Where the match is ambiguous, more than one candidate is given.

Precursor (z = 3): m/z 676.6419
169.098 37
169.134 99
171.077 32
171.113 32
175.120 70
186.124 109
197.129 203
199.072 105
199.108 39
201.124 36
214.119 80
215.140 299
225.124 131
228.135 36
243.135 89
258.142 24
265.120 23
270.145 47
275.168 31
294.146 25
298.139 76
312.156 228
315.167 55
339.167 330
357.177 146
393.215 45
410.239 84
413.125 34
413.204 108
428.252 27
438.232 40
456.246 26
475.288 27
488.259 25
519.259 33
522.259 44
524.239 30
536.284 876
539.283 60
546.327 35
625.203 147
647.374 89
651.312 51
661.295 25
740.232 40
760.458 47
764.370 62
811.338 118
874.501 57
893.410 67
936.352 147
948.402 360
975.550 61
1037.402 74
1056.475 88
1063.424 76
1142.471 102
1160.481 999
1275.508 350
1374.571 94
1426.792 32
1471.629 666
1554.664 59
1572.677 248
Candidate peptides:
1. ELNVTPVDPDHC[Carbamidomethyl]DPYTR	0.99
Modifications: carbamidomethylation on C12 | Calculated mass: 2026.9055 Da | Error: -0.8 ppm | Share of listed intensity explained: 82% | Bonds covered: 13 of 16 | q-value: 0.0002 | Protein: Ferritin-like domain-containing protein (SRIMR7_27815, A0ABY3Z868)
Explained peaks: int PV-CO = 169.134, int TP-CO = 171.113, y1 = 175.120, int NV-CO = 186.124, int PV = 197.129, int TP = 199.108, int VT = 201.124, int NV = 214.119, a2 = 215.140, b2-H2O = 225.124, int LN = 228.135, b2 = 243.135, int YT = 265.120, int PVD = 312.156, int NVT = 315.167, b3-H2O = 339.167, b3 = 357.177, int DHC[Carbamidomethyl] = 413.125, int TPVD = 413.204, a4 = 428.252, b4-H2O = 438.232, b4 = 456.246, y4-NH3 = 519.259, int PVDPD = 524.239, y4 = 536.284, b5-H2O = 539.283, int PDHC[Carbamidomethyl]D = 625.203, y5 = 651.312, int PVDPDH = 661.295, y6 = 811.338, y7 = 948.402, y8 = 1063.424, y9-H2O = 1142.471, y9 = 1160.481, y10 = 1275.508, y11 = 1374.571, y12 = 1471.629, y13-H2O = 1554.664, y13 = 1572.677

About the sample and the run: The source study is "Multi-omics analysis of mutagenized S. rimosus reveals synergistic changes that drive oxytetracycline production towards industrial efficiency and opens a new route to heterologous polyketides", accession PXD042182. The sample was prepared from Streptomyces rimosus subsp. rimosus. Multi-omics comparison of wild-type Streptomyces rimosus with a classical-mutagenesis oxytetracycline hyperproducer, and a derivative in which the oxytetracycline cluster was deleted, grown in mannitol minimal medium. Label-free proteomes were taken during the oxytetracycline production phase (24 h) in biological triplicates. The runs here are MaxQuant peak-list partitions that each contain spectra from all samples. Enzymatic digestion was performed using trypsin. Source instrument: Q Exactive HF. Fragment peaks have been charge-reduced to 1+ wherever their charge could be determined.